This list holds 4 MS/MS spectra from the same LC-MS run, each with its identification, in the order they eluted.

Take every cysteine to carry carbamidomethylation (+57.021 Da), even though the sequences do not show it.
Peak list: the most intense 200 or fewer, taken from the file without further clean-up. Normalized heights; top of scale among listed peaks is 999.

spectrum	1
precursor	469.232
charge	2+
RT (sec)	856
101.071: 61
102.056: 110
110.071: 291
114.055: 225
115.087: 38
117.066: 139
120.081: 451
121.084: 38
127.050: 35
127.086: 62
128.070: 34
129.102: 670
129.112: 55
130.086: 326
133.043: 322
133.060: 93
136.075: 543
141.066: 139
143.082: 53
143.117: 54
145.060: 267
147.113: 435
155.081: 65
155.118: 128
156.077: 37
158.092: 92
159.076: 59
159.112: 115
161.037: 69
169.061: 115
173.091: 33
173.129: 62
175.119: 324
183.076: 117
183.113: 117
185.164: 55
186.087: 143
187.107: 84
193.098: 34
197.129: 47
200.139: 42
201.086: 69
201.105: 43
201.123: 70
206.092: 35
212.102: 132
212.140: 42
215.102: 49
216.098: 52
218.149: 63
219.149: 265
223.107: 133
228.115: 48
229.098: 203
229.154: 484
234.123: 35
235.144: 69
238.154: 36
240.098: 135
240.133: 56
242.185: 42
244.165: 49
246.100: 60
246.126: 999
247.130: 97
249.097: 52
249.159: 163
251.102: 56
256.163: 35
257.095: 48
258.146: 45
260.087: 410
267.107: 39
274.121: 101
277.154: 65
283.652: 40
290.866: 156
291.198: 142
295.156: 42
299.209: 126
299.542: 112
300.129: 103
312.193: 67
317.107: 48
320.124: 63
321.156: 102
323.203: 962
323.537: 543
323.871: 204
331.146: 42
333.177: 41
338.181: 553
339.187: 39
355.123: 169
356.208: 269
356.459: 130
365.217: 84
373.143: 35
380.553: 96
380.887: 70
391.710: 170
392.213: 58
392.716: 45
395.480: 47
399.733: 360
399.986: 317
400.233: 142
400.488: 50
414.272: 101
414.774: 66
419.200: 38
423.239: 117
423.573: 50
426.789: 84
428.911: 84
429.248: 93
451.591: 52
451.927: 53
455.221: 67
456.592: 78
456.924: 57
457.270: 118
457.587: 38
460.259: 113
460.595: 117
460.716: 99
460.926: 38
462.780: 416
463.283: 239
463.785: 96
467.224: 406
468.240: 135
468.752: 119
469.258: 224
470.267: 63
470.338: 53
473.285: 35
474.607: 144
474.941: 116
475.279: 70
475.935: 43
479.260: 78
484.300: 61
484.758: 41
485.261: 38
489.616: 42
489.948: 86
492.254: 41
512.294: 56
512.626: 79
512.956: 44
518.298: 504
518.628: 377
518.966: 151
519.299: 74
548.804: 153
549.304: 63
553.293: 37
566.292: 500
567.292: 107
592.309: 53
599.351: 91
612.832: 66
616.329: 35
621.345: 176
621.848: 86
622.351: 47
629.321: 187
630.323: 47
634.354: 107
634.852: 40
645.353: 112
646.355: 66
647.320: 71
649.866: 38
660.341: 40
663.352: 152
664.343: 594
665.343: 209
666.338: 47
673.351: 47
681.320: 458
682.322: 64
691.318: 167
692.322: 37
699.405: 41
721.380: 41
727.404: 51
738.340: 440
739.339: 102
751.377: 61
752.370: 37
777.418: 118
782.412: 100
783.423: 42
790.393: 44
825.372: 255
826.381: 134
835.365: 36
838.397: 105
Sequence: CLGQNFAK
How sure: probable
Precursor neutral mass: 936.449 Da
Fragment ions:
ion	m/z
Imm-Q	101.07
Imm-F	120.08
Imm-F isotope	121.08
y1-H2O	129.10
y1-NH3	130.09
a1	133.04
y1	147.11
y2-H2O	200.14
y2-NH3	201.12
y2	218.15
y4++	240.13
a2	246.13
a2 isotope	247.13
b2	274.12
b3	331.15
y3	365.22
p-NH3++	460.72
y4	479.26
y6-NH3	647.32
y6	664.34
y6 isotope	665.34
y7	777.42

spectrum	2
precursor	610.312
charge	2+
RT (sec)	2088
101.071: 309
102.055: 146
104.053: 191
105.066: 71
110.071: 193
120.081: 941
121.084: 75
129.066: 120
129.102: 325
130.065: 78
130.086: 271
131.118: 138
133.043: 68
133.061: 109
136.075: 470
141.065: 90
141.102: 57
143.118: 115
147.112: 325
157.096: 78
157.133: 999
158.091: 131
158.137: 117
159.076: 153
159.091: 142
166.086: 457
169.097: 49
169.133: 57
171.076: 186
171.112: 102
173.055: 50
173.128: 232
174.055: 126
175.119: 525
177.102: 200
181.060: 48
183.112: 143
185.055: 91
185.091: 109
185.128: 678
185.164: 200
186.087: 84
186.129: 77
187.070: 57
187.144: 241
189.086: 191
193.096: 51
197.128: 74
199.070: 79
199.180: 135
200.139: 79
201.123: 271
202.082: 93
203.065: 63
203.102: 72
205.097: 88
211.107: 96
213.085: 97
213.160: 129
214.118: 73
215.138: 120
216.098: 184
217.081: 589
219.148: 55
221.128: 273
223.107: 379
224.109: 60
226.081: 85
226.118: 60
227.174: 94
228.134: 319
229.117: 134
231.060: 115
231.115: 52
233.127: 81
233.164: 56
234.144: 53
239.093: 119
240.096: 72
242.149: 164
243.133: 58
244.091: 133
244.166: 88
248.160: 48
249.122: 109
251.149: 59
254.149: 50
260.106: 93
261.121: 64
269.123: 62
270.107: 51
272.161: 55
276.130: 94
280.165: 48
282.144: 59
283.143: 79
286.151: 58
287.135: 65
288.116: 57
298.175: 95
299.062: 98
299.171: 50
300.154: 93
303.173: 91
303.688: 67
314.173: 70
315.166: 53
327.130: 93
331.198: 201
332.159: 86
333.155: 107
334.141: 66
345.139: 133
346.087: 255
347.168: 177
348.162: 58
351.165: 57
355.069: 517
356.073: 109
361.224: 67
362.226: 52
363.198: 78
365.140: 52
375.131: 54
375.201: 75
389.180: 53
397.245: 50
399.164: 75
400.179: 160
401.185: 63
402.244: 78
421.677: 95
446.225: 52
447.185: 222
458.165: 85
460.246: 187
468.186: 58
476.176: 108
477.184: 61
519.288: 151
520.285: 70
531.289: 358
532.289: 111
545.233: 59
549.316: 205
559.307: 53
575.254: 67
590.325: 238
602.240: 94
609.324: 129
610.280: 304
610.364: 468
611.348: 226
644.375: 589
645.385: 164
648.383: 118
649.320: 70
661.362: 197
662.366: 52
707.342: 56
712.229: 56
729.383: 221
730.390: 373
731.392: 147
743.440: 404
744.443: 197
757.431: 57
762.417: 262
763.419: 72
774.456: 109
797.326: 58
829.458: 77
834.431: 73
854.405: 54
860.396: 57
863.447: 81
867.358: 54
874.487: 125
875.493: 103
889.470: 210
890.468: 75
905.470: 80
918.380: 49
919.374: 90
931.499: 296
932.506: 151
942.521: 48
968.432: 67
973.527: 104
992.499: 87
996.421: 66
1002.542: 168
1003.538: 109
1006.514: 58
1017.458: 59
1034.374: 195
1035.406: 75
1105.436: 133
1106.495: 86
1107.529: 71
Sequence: TDAGMVLAIGDR with an M+1 precursor
How sure: secure
Precursor neutral mass: 1218.609 Da (M+1 peak)
Fragment ions:
ion	m/z
Imm-M	104.05
y1-NH3	158.09
y1	175.12
a2	189.09
b2-H2O	199.07
b2	217.08
int. AIG	242.15
int. DAG	244.09
int. AGM	260.11
b3-H2O	270.11
b3	288.12
y6-NH3++	314.17
b4-H2O	327.13
b4	345.14
y3	347.17
int. DAGM	375.13
b5-H2O	458.17
y4	460.25
b5	476.18
b5 isotope	477.18
y5	531.29
y5 isotope	532.29
b6	575.25
y6	644.38
y7	743.44
y7 isotope	744.44
y8	874.49
y8 isotope	875.49
y9	931.50
y9 isotope	932.51
y10	1002.54
y10 isotope	1003.54

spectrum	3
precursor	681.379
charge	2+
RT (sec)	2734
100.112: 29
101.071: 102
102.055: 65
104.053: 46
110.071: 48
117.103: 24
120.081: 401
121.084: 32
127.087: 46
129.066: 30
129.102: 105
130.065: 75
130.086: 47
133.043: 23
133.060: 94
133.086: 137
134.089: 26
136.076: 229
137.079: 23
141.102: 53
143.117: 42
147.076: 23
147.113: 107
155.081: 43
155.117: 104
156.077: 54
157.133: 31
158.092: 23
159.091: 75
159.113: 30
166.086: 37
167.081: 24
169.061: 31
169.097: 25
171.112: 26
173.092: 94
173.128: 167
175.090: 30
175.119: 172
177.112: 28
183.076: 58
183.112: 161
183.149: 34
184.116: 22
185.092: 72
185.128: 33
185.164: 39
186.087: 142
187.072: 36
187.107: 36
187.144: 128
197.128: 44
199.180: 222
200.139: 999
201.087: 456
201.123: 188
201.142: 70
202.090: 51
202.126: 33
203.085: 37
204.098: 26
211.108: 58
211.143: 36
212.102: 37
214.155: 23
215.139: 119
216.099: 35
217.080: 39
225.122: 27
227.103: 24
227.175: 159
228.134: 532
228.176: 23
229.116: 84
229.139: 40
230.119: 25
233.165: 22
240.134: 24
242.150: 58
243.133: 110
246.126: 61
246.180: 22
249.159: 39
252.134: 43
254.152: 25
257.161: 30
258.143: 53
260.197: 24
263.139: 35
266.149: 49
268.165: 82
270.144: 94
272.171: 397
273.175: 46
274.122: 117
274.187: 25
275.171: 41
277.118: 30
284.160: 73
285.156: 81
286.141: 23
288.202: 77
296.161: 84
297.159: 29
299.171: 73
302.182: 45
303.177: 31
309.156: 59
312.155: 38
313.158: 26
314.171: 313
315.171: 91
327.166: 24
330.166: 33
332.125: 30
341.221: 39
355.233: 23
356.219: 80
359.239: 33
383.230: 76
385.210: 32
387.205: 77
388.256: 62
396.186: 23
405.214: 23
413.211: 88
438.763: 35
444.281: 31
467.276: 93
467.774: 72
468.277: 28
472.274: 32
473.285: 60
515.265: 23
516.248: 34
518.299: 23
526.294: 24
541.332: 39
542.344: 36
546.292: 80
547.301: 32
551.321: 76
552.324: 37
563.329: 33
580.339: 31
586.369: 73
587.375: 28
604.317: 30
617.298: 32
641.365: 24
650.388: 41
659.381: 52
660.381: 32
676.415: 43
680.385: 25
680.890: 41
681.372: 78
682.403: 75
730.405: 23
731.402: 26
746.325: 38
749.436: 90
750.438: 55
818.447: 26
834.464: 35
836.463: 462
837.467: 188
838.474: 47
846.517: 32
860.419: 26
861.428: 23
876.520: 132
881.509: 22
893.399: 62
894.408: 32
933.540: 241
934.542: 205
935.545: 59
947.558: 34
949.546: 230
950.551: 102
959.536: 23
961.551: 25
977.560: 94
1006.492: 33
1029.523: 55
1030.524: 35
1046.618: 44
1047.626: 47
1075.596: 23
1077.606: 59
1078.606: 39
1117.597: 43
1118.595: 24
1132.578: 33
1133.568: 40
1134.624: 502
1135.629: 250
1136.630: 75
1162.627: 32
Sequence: NIGQISYLNALR
How sure: secure
Precursor neutral mass: 1360.743 Da
Fragment ions:
ion	m/z
Imm-Q	101.07
Imm-Y	136.08
Imm-Y isotope	137.08
y1-NH3	158.09
y1	175.12
a2	200.14
a2 isotope	201.14
b2-NH3	211.11
b2	228.13
b2 isotope	229.14
a3	257.16
b3	285.16
y2	288.20
int. IGQ	299.17
y3	359.24
b4-NH3	396.19
b4	413.21
y4	473.29
b5	526.29
y5	586.37
y5 isotope	587.38
y6	749.44
y6 isotope	750.44
y7-H2O	818.45
y7	836.46
y7 isotope	837.47
y7 2nd isotope	838.47
y8	949.55
y8 isotope	950.55
y9	1077.61
y9 isotope	1078.61
y10-NH3	1117.60
y10-NH3 isotope	1118.60
y10	1134.62
y10 isotope	1135.63
y10 2nd isotope	1136.63

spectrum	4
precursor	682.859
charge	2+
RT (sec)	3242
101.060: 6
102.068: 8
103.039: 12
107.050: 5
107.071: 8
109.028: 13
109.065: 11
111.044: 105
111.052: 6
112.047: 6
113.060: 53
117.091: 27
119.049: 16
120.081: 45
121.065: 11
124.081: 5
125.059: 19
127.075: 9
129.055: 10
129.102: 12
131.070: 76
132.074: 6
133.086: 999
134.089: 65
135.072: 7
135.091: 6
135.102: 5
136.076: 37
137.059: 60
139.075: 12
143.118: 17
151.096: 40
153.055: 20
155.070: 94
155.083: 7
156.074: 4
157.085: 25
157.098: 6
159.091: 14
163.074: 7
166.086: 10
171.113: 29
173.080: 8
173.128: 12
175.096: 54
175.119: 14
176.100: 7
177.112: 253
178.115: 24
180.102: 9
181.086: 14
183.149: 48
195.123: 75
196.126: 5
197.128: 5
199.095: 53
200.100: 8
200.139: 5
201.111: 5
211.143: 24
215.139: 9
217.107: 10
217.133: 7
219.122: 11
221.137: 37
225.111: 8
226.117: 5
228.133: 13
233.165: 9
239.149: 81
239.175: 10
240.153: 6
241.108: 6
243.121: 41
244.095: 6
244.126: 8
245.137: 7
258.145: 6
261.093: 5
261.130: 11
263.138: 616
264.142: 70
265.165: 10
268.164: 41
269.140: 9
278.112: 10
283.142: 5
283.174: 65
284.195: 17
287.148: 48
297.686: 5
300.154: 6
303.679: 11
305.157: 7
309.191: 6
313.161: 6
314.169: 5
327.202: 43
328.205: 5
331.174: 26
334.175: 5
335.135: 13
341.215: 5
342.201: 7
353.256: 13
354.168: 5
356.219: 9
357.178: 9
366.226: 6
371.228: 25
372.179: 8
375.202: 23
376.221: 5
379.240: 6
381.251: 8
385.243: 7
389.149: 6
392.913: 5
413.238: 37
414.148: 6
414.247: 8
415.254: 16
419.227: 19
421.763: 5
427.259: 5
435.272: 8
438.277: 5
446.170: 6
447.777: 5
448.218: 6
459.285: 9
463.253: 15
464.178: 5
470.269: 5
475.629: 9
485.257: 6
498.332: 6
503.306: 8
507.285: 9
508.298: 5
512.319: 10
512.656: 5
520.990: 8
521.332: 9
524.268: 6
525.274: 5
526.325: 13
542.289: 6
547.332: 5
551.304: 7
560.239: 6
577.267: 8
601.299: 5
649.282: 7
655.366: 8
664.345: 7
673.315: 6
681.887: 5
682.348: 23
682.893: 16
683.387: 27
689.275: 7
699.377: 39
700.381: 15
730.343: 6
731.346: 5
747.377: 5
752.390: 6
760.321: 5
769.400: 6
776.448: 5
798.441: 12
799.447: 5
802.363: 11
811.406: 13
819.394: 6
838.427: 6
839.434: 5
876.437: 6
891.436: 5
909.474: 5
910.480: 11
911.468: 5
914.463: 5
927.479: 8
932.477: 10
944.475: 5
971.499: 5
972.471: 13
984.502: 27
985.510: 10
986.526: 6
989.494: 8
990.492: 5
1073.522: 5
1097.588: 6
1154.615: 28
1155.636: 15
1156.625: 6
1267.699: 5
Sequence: AVIELENYGLPF
How sure: secure
Precursor neutral mass: 1363.703 Da
Fragment ions:
ion	m/z
Imm-F	120.08
Imm-Y	136.08
a2	143.12
y1	166.09
b2	171.11
y2	263.14
y2 isotope	264.14
int. GLP	268.16
b3	284.20
int. YGL	334.18
int. NYG	335.14
int. VIE	342.20
int. ELE-H2O	354.17
int. IEL	356.22
int. LEN	357.18
int. ELE	372.18
y3	376.22
a4	385.24
b4	413.24
int. NYGL	448.22
int. ENYG	464.18
int. IELE	485.26
b5	526.33
b6	655.37
b7-NH3	752.39
b7	769.40
b8-H2O	914.46
b8	932.48
b9-NH3	972.47
b9	989.49
b9 isotope	990.49

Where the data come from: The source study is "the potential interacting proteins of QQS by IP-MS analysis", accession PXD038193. The sample was sourced from Arabidopsis thaliana. The sample: material: anthers; time: flower stage 12-15; genotype: QQS overexpression (35S:QQS-Flag); extract: anti-FLAG immunoprecipitation. The protein sample was treated with trypsin for digestion. Run on LTQ, fragmented with HCD.